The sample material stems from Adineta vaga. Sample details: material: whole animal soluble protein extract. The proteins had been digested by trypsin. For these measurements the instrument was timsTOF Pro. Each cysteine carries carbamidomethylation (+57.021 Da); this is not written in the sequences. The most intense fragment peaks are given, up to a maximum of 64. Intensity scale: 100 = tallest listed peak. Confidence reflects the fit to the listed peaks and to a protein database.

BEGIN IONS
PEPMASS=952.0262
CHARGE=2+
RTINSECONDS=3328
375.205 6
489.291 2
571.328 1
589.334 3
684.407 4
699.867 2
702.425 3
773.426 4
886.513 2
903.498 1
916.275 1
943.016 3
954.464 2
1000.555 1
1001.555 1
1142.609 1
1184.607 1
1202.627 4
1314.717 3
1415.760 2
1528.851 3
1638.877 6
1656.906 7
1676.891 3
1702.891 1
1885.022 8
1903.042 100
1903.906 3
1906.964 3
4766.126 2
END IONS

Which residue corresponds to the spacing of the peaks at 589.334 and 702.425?
It works out to 113.091, which fits leucine or isoleucine (L/I) (residue mass 113.084).

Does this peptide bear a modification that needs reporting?
None.

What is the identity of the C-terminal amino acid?
Arginine, i.e. R.

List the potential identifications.
FVQLTLNSNINNELKR, 0.99

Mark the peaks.
  375.205 b3
  571.328 b5-18
  589.334 b5
  684.407 b6-18
  699.867 y12-17^2
  702.425 b6
  773.426 y6
  886.513 y7
  903.498 b8
  943.016 precursor-18^2
  1000.555 y8
  1001.555 y8 13C
  1184.607 y10-17
  1314.717 y11
  1415.760 y12
  1528.851 y13
  1638.877 y14-18
  1656.906 y14
  1903.042 precursor

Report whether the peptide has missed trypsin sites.
1, on the C-terminal side of K15.

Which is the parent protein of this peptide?
Uncharacterized protein (EDS130_LOCUS4236, A0A813RWT9, Adineta ricciae), residues 416 to 431 (shared; other genes: 10).